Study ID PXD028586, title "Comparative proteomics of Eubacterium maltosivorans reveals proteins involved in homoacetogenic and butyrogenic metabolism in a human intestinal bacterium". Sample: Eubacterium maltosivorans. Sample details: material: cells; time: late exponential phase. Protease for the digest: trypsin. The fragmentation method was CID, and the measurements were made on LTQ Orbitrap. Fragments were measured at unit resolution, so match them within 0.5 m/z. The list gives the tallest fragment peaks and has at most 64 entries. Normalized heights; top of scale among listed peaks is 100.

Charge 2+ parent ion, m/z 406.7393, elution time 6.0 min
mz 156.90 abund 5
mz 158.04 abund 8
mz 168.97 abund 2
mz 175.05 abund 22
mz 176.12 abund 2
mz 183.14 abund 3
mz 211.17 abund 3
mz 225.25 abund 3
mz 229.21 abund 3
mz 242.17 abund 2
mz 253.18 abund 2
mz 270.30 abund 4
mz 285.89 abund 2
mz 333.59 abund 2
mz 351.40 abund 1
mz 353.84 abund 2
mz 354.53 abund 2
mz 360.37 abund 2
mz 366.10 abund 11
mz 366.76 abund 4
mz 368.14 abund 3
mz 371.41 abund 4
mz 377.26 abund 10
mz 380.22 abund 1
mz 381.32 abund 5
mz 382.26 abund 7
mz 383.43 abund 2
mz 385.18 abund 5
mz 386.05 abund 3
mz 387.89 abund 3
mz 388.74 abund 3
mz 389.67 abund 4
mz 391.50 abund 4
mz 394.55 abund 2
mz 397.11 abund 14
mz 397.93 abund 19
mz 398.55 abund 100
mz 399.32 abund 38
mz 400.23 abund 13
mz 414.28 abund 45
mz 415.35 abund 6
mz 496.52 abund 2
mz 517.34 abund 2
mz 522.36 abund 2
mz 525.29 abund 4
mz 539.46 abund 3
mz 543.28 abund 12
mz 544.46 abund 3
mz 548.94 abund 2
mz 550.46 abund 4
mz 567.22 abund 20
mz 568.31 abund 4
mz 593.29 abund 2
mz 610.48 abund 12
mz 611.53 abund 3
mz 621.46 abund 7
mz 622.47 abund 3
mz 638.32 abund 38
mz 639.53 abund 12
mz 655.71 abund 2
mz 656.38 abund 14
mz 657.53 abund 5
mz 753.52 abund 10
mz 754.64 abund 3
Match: RIEPAAR
Confidence in the match: 0.99
Precursor error: -2.9 ppm
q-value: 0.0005
Taxon: Eubacterium maltosivorans
Precursor neutral mass: 811.464 Da
Order not shown by the fragments: P4-A5
What each peak is: {"y1": 175.05, "y4": 414.28, "y5": 543.28, "y6": 656.38, "b2": 270.30, "b5": 567.22, "b6": 638.32, "y1-NH3": 158.04, "y2-NH3": 229.21, "y5-H2O": 525.29, "b2-NH3": 253.18, "b3-NH3": 382.26, "a2": 242.17, "precursor-H2O 2+": 397.93, "precursor-NH3 2+": 398.55, "b3-NH3 isotope": 383.43, "y4 isotope": 415.35, "y5 isotope": 544.46, "b5 isotope": 568.31, "y6 isotope": 657.53}